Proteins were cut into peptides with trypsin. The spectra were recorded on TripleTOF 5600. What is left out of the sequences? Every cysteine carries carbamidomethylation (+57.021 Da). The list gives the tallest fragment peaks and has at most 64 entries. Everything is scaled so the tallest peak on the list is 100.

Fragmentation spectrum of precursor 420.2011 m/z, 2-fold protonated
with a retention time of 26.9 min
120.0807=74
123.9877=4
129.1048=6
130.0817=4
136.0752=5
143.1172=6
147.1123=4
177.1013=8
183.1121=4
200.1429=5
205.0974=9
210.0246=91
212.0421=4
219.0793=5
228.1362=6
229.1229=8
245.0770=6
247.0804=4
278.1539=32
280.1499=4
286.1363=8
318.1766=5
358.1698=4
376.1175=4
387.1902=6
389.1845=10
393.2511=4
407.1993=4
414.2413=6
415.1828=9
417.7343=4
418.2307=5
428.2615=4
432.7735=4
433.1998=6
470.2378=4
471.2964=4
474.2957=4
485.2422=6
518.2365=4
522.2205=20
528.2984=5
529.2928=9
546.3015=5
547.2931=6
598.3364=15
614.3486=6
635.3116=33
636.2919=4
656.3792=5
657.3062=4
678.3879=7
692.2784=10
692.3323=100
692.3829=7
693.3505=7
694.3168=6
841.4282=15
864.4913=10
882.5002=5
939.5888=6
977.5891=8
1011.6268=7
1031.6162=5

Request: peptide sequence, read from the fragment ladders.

The precursor's neutral mass is 838.388 Da, given m/z 420.2011 and charge 2+.

Series: y; read from: C-terminus; start: water plus a proton (19.018):
y1 147.1123: +128.0945 = K
y2 278.1539: +131.0416 = M
y3 407.1993: +129.0454 = E
y4 522.2205: +115.0212 = D
y5 635.3116: +113.0911 = L/I
y6 692.3323: +57.0207 = G
Whole peptide (MH+) minus the last y ion: 147.06 = F

In the b series, reading runs from the N-terminus and begins at a proton (1.007):
b2 205.0974: +204.0901 = a gap that fits F + G (order open)
b3 318.1766: +113.0792 = L/I
b4 433.1998: +115.0232 = D
MH+ - H2O - last b ion: 388.18 = an unassigned stretch

The matched peptide reads FGIDEMK and has a calculated mass of 838.389 Da. The ladders do not distinguish L from I.

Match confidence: near certain
Annotated peaks: 692.3323 = y6; 120.0807 = immonium F; 635.3116 = y5; 278.1539 = y2; 522.2205 = y4; 389.1845 = y3-H2O; 415.1828 = int GIDE; 205.0974 = b2; 177.1013 = a2; 245.0770 = int DE; 433.1998 = b4; 318.1766 = b3; 147.1123 = y1; 376.1175 = int DEM; 407.1993 = y3